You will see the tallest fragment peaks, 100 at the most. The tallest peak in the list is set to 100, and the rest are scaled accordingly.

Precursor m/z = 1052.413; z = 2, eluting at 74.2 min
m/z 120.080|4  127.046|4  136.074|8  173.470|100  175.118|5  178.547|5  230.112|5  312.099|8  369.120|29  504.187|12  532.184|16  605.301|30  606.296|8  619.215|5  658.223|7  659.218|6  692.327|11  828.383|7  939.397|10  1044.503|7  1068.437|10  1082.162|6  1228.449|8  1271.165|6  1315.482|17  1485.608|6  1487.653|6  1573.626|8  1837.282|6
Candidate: C[Pyro-carbamidomethyl]PAGYSGLSC[Carbamidomethyl]ESC[Carbamidomethyl]SPGFER (prob. 0.70)
Assignments:
y(5): 605.301
b(4): 369.120
y(11): 1315.482
b(5): 532.184
a(5): 504.187
y(6): 692.327
y(8): 939.397
y(9): 1068.437
imm Y: 136.074
b(3): 312.099
b(7)-18: 658.223
y(13): 1485.608
b(6): 619.215
y(1): 175.118
imm F: 120.080

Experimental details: The sample material stems from Labeo rohita. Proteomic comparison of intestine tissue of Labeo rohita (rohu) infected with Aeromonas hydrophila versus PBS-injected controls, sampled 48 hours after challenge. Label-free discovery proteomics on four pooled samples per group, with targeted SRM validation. Digestion protease: trypsin. Fragmentation was carried out by HCD, with Orbitrap Fusion as the instrument.